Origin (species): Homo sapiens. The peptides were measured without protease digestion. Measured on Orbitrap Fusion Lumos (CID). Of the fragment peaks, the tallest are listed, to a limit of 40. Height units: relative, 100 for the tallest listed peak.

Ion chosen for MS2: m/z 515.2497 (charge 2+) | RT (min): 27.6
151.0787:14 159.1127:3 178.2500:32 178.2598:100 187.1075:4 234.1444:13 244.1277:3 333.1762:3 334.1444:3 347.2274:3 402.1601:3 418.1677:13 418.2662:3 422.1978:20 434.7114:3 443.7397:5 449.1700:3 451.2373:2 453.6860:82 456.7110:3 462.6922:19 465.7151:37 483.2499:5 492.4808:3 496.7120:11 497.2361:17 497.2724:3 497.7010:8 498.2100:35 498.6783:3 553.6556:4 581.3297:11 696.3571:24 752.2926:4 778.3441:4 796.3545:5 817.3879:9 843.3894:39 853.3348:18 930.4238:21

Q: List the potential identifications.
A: VSM[Oxidation]DYAISK, secure

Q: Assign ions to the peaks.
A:
a_2 159.1127
b_2 187.1075
y_2 234.1444
b_3 334.1444
y_3 347.2274
y_4 418.2662
y_7^2+ 422.1978
b_4 449.1700
y_8-18^2+ 456.7110
y_8^2+ 465.7151
precursor-64^2+ 483.2499
y_5 581.3297
y_6 696.3571
b_7-18 778.3441
b_7 796.3545
y_7 843.3894
y_8 930.4238

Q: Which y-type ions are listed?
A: y2, y3, y4, y5, y6, y7 and y8.

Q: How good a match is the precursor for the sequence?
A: Computed m/z 515.2497, giving 0.0 ppm error.

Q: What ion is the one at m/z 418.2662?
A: Peak at m/z 418.2662, assigned y_4: the last 4 residues (AISK), charge 1+.

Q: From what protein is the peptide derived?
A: Zinc finger protein 777 (ZNF777, Q9ULD5), residues 322 to 330.